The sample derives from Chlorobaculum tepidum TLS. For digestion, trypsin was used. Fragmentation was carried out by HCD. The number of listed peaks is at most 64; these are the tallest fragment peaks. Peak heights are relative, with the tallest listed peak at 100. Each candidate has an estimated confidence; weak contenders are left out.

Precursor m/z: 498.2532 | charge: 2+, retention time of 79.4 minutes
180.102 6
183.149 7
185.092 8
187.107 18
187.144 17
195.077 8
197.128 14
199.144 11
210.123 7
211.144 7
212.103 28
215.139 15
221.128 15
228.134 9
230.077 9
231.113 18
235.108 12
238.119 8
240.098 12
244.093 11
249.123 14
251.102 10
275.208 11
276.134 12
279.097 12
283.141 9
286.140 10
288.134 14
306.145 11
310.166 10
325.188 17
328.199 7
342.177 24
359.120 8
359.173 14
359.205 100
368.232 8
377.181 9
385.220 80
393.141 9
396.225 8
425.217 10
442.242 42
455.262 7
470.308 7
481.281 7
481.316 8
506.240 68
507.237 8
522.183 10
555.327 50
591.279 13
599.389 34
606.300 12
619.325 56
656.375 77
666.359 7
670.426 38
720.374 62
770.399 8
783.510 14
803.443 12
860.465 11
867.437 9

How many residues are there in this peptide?
The peptide has 9 residues.

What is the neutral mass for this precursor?
The m/z less the proton mass (1.00728), all multiplied by 2, is 994.492 Da.

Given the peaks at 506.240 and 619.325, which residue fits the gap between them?
The observed gap, 113.085, agrees with the residue mass of leucine or isoleucine (L/I), 113.084.

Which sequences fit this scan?
AGFTLM[Oxidation]PSR
Confidence in the match: confident, 99%

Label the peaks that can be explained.
  359.205 y3
  506.240 y4
  619.325 y5
  310.166 y5²⁺
  720.374 y6
  867.437 y7
  276.134 b3
  377.181 b4
  342.177 y3-NH3
  442.242 y4-CH4SO
  555.327 y5-CH4SO
  656.375 y6-CH4SO
  803.443 y7-CH4SO
  425.217 y7-H2O²⁺
  860.465 y8-CH4SO
  359.173 b4-H2O
  288.134 GFT-H2O internal
  306.145 GFT internal

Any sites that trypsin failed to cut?
Count: 0.